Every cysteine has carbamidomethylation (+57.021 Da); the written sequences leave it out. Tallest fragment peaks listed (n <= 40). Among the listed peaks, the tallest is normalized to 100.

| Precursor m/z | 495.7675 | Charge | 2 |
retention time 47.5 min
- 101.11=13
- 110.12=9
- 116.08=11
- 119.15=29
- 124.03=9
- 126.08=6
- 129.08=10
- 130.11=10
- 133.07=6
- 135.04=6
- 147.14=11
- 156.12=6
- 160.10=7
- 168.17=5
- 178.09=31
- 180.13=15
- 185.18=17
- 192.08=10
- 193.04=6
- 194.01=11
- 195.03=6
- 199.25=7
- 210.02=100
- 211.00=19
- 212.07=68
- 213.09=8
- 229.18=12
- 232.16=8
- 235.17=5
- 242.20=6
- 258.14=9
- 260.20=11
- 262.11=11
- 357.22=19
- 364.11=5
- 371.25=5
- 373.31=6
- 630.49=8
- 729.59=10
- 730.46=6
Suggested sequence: TCVEQILK
Certainty: 0.80
Close rivals: nothing close
Measured neutral mass: 989.520 Da
Annotation:
ion	m/z
y_1-H2O	129.08
y_1	147.14
y_2-H2O	242.20
y_2	260.20
b_2	262.11
y_3	373.31
y_5	630.49
y_6	729.59
y_6 M+1	730.46

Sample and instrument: Digestion: trypsin. Peptide fragmentation: HCD. Low-resolution MS/MS; allow 0.5 m/z on fragment masses.